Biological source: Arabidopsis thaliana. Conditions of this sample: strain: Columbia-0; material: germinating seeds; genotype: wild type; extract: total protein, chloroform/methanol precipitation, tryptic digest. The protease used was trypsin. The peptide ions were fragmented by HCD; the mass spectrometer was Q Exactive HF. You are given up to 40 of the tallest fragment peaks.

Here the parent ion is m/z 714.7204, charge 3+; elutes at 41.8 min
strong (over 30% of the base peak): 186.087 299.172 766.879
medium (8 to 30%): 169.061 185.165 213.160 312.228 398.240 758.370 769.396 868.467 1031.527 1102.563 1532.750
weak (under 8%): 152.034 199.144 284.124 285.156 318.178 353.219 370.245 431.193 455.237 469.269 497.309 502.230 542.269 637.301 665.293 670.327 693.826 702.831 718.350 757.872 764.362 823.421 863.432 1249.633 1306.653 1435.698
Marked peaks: y(3) +GNK (318.178); y(4) +H (455.237); y(5) +S (542.269); y(6) +Q (670.327); y(7) +V (769.396); y(8) +V (868.467); y(9) +Y (1031.527); y(10) +A (1102.563); y(11) +F (1249.633); y(12) +G (1306.653); y(13) +Q[Deamidated] (1435.698); y(13)^2 (718.350); y(14) +P (1532.750); y(14)^2 (766.879); y(15)^2 +I (823.421); b(2) +GQ (186.087); b(3) +L (299.172); b(4) +V (398.240); b(5) +V (497.309); y(14)-18^2 (757.872); y(14)-17^2 (758.370); b(2)-17 (169.061); a(4) (370.245); internal-LV-28 (185.165); internal-VV (199.144); internal-LV (213.160); internal-PQ[Deamidated]G (284.124); internal-LVV (312.228); internal-PQ[Deamidated]GF (431.193); internal-PQ[Deamidated]GFA (502.230); internal-PQ[Deamidated]GFAY (665.293)
Best candidate: GQLVVIPQ[Deamidated]GFAYVVQSHGNK (confident)
Mods: deamidation on Q8
Elemental formula: C98H152N26O28
Precursor mass error: +5.8 ppm
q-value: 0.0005